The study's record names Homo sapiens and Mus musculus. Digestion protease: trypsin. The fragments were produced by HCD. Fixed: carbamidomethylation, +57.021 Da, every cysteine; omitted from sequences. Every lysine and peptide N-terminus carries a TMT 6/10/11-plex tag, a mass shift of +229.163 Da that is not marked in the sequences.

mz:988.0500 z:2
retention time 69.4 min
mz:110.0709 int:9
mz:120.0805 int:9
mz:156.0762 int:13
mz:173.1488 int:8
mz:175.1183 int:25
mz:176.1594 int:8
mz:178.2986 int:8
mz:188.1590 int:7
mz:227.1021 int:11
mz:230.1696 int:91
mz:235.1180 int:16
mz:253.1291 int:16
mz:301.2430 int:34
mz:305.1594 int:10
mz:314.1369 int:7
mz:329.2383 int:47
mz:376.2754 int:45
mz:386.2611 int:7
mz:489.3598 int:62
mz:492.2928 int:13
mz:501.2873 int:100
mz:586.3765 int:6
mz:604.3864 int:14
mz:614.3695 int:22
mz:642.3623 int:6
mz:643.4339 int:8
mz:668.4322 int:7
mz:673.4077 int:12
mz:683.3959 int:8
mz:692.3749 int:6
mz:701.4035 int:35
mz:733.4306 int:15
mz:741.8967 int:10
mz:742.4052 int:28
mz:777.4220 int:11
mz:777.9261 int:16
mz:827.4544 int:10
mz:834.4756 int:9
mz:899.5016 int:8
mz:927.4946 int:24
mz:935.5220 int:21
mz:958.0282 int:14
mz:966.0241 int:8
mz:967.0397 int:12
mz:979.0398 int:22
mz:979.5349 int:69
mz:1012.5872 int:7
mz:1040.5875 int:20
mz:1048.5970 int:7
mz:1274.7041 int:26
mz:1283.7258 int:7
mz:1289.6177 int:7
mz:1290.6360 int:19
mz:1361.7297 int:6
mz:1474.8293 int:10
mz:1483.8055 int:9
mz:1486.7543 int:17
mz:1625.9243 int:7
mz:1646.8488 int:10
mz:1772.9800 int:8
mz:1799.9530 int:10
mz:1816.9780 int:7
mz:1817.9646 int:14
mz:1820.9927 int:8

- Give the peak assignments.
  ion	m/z
y1	376.2754
y2	489.3598
y3	604.3864
y4	733.4306
y5	834.4756
y6	935.5220
y7	1048.5970
y9	1274.7041
y10	1361.7297
y11	1474.8293
y13	1646.8488
b1	329.2383
b2	386.2611
b3	501.2873
b4	614.3695
b5	701.4035
b7	927.4946
b8	1040.5875
b12	1486.7543
y3-H2O	586.3765
b5-H2O	683.3959
a1	301.2430
a5	673.4077
a7	899.5016
a8	1012.5872
prec-H2O 2+	979.0398
prec-NH3 2+	979.5349
PE internal	227.1021
SPE internal	314.1369
whole tag	230.1696

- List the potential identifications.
    VGDLSPEITTEDIK: 99%